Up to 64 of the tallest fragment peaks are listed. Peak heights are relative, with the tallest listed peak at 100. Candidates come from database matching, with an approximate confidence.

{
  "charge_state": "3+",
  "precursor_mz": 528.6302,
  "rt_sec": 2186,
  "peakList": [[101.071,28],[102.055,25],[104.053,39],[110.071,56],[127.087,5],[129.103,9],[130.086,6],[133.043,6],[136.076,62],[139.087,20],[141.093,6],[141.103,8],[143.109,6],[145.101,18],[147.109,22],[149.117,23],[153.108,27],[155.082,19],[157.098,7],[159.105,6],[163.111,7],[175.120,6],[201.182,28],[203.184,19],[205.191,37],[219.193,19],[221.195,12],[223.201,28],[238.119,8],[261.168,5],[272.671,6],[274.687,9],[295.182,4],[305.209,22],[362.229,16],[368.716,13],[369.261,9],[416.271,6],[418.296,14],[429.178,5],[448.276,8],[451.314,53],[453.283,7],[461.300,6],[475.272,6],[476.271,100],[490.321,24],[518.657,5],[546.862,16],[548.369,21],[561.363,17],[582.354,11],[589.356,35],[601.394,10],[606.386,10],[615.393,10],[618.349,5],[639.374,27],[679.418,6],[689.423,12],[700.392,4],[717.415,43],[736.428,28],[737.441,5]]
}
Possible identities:
1) (itraq8)-GNLQMPGMK(itraq8)	99%
Elemental formula: C54[13C]14H118N18[15N]2O18S2 | Mass error: -6.1 ppm | Matched intensity: 40% | Bond coverage: 8 of 8 | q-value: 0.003 | Protein's organism: Capra hircus | Observed mass: 1582.869 Da | Cleavage: one end was not made by the enzyme
Fragment annotation:
101.071,imm. Q
104.053,imm. M
305.209,intact tag
362.229,b1
368.716,y4(2+)
448.276,a2
451.314,y1
476.271,b2
561.363,a3
582.354,y2
589.356,b3
639.374,y3
689.423,a4
700.392,b4-NH3
717.415,b4
736.428,y4

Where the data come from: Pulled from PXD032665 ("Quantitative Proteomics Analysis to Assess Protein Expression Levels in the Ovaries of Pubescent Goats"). The sample was obtained from Capra hircus. Experimental condition: strain: Anhui white goat; material: ovary; itraq mix: prepubertal and pubertal ovaries. Enzyme used for proteolysis: trypsin. Measured on Q Exactive HF.